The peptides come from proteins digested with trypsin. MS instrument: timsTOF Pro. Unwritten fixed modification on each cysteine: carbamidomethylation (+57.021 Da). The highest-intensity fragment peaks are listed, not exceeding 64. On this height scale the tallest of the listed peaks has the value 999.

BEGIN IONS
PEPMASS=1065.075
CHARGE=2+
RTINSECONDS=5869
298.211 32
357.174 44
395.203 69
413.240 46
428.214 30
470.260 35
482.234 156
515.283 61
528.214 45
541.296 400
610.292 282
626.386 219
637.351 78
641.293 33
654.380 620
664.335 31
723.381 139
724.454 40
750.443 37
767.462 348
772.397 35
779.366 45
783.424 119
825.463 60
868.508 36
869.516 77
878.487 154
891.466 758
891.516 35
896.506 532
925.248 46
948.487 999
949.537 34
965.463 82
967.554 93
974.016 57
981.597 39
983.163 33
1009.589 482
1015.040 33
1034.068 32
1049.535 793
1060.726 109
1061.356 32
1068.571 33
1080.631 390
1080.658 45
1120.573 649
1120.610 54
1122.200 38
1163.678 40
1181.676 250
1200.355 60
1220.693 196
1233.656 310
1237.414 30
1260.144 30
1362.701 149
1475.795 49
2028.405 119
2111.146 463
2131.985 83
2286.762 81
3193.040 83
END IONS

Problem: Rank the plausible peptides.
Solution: AIIDQIIELATGPAIQSYGR
Confidence: 90%

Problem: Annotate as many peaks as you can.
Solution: [(298.211, "b3"), (357.174, "internal-IDQ"), (395.203, "y3"), (413.240, "b4"), (470.260, "internal-IIDQ"), (482.234, "y4"), (541.296, "b5"), (610.292, "y5"), (626.386, "a6"), (637.351, "b6-NH3"), (654.380, "b6"), (723.381, "y6"), (750.443, "b7-NH3"), (767.462, "b7"), (868.508, "a8"), (891.466, "y8"), (896.506, "b8"), (948.487, "y9"), (981.597, "a9"), (1009.589, "b9"), (1049.535, "y10"), (1080.631, "b10"), (1120.573, "y11"), (1181.676, "b11"), (1220.693, "b12-H2O"), (1233.656, "y12"), (1362.701, "y13"), (1475.795, "y14")]